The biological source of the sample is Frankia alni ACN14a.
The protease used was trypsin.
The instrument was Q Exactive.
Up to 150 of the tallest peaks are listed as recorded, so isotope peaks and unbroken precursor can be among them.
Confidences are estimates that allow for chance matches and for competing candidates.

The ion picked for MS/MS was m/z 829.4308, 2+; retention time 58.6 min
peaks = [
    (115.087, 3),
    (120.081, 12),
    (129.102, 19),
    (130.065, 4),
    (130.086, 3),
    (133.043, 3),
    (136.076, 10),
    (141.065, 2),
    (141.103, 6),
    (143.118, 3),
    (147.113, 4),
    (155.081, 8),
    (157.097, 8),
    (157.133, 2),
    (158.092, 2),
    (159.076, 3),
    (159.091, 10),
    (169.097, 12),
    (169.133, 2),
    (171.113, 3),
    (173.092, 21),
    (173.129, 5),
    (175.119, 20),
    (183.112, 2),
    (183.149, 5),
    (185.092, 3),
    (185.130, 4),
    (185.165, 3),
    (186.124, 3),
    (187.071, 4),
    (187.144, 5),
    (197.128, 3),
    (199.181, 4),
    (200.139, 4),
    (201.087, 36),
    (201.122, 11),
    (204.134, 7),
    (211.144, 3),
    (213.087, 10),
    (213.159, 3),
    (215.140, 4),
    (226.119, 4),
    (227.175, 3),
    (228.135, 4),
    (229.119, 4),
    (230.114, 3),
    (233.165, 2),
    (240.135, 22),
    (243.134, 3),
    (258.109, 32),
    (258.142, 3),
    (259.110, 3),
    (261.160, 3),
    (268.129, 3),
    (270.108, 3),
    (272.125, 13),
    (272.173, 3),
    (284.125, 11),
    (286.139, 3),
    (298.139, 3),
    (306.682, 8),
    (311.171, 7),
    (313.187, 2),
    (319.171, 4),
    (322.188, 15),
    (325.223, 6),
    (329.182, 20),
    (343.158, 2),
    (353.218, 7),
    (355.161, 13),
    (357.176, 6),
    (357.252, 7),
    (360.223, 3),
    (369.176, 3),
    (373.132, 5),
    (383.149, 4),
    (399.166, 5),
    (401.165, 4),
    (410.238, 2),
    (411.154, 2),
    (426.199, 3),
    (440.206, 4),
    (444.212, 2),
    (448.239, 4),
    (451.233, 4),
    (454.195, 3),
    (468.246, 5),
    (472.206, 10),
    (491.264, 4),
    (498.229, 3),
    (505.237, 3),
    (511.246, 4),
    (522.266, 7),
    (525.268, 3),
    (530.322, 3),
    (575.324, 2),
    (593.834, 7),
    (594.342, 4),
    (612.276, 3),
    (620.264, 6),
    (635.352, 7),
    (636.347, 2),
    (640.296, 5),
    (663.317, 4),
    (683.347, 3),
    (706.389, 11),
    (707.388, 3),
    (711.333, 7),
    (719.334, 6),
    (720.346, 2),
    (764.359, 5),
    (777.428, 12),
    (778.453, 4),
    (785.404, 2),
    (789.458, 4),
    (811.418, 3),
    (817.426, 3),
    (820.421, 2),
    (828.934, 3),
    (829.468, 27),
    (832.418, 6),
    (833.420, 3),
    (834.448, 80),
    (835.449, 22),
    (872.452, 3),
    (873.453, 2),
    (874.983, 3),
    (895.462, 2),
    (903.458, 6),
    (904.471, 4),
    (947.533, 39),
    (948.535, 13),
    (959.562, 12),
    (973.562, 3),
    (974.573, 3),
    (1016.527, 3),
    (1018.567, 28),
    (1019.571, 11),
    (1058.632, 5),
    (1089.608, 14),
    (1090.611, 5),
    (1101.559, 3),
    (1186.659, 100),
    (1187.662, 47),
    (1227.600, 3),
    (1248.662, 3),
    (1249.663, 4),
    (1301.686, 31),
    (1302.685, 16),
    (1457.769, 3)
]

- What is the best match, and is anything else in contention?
  AEGVDPAAIGAALAEFR
How sure: 0.99
Other contenders: nothing close

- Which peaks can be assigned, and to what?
  1186.659 (y12); 834.448 (y8); 1187.662 (y12 13C); 947.533 (y9); 201.087 (b2); 258.109 (b3); 1301.686 (y13); 1018.567 (y10); 835.449 (y8 13C); 240.135 (internal-PAA); 173.092 (a2); 329.182 (a4); 175.119 (y1); 129.102 (internal-GV-CO); 1302.685 (y13 13C); 322.188 (y2); 1089.608 (y11); 948.535 (y9 13C); 355.161 (internal-DPAA); 272.125 (internal-GVD); 169.097 (internal-PA); 777.428 (y7); 120.081 (immonium F); 1019.571 (y10 13C); 706.389 (y6); 284.125 (internal-DPA); 213.087 (internal-DP); 472.206 (b5); 157.097 (internal-GV); 711.333 (b8); 635.352 (y5); 522.266 (y4); 593.834 (y12 2+); 353.218 (internal-PAAI); 357.176 (b4); 141.103 (internal-PA-CO); 1090.611 (y11 13C); 640.296 (b7); 187.071 (internal-EG); 451.233 (y3); 401.165 (internal-EGVD); 185.130 (internal-AI); 286.139 (internal-EGV); 1457.769 (y15); 369.176 (internal-GVDP); 185.092 (internal-DP-CO); 268.129 (internal-EGV-H2O); 230.114 (a3); 143.118 (internal-IG-CO); 505.237 (y4-NH3); 707.388 (y6 13C); 259.110 (b3 13C); 159.076 (internal-EG-CO); 454.195 (b5-H2O); 171.113 (internal-IG); 817.426 (y8-NH3); 157.133 (internal-AI-CO); 313.187 (internal-AAIG); 410.238 (internal-PAAIG); 158.092 (y1-NH3); 444.212 (a5); 785.404 (y16-NH3 2+); 820.421 (parent-H2O 2+)
Probable co-eluting peptide: ILSDLGLC[+57.0215]YEVVEC[+57.0215]ATGDMGVGK, charge 3, m/z 829.39; its peaks: 147.113 (y1); 204.134 (y2); 227.175 (b2); 360.223 (y4); 491.264 (y5); 663.317 (y7); 764.359 (y8); 872.452 (b8)